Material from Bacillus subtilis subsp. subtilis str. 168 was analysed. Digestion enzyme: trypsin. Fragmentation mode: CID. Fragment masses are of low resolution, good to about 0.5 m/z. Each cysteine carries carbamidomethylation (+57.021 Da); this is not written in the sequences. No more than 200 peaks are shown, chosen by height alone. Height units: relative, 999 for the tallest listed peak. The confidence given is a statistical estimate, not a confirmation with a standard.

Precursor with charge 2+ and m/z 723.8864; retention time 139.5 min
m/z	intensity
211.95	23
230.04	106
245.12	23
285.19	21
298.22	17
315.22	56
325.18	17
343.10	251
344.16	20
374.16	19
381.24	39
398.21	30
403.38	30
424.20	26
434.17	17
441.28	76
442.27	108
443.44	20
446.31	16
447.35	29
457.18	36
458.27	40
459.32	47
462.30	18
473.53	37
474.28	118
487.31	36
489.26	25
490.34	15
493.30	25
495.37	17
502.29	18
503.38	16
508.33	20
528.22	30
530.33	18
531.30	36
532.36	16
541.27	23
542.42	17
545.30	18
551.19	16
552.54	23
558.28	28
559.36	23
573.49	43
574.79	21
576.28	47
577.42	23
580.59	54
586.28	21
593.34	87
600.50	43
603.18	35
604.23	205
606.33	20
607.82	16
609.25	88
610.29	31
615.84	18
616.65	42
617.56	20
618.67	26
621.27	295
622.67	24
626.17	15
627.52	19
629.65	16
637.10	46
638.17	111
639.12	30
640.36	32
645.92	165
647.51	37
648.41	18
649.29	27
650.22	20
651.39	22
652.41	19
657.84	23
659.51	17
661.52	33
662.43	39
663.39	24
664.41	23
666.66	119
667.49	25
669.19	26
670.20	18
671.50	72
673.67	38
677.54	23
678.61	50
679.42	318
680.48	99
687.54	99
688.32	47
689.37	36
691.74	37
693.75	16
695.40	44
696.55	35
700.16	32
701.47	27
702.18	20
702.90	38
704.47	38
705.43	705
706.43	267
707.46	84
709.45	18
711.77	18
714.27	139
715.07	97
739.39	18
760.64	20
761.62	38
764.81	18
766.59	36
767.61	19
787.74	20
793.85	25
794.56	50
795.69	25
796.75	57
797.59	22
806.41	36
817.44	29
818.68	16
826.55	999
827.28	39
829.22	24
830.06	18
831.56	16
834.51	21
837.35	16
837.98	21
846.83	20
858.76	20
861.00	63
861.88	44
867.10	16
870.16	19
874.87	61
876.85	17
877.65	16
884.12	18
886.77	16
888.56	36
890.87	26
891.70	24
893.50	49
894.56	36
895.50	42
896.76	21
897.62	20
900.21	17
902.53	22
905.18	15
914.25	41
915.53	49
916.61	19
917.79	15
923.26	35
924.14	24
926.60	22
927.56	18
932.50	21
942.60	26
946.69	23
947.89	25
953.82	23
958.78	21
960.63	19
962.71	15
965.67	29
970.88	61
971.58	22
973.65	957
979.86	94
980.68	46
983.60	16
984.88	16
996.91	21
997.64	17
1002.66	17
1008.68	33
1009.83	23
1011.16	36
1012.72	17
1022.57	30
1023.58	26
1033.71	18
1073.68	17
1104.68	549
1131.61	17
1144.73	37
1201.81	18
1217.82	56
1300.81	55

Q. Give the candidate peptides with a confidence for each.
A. DNIMFPLEIAGVK [0.99]

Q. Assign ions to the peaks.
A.
230.04 b(2)
285.19 y(3)-H2O
315.22 a(3)
343.10 b(3)
457.18 b(4)-NH3
474.28 b(4)
487.31 y(5)
593.34 a(5)
604.23 b(5)-NH3
609.25 y(11)++
621.27 b(5)
666.66 y(12)++
826.55 y(8)
973.65 y(9)
1104.68 y(10)
1217.82 y(11)

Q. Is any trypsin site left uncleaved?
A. It has none.

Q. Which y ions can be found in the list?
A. y5, y8, y9, y10, y11 and y12.